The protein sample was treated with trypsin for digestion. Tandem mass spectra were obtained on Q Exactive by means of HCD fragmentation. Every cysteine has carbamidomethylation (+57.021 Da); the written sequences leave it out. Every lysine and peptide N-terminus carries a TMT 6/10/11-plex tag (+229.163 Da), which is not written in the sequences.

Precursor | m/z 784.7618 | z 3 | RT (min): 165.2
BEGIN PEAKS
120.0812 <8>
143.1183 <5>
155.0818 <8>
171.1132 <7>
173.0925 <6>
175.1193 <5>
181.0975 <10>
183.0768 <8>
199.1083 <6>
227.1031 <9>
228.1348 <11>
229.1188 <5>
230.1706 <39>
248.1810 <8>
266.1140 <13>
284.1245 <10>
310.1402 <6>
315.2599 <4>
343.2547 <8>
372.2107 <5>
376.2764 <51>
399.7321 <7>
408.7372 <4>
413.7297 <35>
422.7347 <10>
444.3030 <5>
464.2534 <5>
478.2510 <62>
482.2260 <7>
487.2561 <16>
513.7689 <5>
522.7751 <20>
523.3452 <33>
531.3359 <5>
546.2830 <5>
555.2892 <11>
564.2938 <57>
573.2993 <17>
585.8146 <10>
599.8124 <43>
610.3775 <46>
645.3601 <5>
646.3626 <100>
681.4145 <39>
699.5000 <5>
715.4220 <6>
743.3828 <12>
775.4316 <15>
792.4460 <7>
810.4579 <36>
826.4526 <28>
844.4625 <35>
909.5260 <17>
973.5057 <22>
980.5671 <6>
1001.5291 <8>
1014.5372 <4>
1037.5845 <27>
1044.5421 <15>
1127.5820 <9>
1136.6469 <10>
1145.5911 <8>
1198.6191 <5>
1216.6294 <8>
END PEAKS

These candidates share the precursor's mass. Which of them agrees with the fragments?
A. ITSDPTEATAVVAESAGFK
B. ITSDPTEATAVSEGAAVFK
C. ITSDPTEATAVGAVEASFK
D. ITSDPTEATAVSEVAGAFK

ITSDPTEATAVGAVEASFK, option C.

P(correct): 99%
Assignments: {"b4": 646.3626, "y1": 376.2764, "y3": 610.3775, "y4": 681.4145, "cleaved tag": 230.1706, "y5": 810.4579, "b6": 844.4625, "y2": 523.3452, "b6-H2O": 826.4526, "y8": 1037.5845, "b7": 973.5057, "y6": 909.5260, "b8": 1044.5421, "internal AVG": 228.1348, "internal PT-H2O": 181.0975, "y9": 1136.6469, "b9-H2O": 1127.5820, "b10": 1216.6294, "b1": 343.2547, "immonium F": 120.0812, "internal AT-H2O": 155.0818, "b9": 1145.5911, "y5-H2O": 792.4460, "internal AV": 171.1132, "internal PT": 199.1083, "y7": 980.5671, "internal AT": 173.0925, "internal VE": 229.1188, "b2": 444.3030, "internal AV-CO": 143.1183, "b3": 531.3359, "b10-H2O": 1198.6191, "a1": 315.2599}